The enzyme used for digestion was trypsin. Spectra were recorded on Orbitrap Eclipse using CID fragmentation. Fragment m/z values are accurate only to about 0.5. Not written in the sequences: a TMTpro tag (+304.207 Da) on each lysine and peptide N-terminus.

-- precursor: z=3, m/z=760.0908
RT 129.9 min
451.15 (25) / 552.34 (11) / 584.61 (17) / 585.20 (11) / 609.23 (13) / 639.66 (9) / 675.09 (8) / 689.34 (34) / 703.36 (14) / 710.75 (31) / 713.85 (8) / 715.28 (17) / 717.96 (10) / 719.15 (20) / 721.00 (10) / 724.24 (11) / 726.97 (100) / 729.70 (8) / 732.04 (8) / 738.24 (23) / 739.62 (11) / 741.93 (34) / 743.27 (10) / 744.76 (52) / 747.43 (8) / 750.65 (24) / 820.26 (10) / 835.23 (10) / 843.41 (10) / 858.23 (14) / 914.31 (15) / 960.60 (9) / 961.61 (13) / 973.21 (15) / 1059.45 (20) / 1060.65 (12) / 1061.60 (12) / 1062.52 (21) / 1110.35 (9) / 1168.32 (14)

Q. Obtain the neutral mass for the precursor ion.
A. With 1.00728 as the proton mass, (m/z − 1.00728) × 3 = 2277.251 Da.

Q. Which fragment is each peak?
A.
451.15: y1 +K
552.34: y2 +T
609.23: y3 +G
738.24: y4 +E
1168.32: y8
584.61: y8++
710.75: y10++ +DH
743.27: b4
858.23: b5 +D
1110.35: b7 +DH
639.66: b9++ +PA
689.34: b10++ +V
835.23: b12++ +M[Dioxidation]E
914.31: b14++ +GT

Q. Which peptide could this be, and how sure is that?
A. ILVIDDHPAVM[Dioxidation]EGTK - 0.90